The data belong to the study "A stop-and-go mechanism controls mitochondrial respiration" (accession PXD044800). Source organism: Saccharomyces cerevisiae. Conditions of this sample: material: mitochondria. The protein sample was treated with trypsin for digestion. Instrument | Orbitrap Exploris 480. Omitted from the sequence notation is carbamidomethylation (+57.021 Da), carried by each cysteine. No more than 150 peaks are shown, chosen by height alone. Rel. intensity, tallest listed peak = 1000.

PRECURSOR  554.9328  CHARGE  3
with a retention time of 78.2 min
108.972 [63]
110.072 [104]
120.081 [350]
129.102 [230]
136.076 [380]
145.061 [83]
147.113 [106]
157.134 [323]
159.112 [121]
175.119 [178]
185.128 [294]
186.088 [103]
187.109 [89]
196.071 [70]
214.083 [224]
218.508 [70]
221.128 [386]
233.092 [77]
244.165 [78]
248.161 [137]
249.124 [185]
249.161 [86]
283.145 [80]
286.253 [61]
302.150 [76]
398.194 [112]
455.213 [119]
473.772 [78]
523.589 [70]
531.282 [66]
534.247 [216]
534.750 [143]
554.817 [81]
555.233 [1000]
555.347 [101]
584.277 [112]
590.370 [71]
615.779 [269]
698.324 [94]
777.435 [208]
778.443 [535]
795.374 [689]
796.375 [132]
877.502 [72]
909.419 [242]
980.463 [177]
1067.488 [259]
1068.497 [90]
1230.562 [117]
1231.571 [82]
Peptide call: not identified
Neutral mass: 1661.777 Da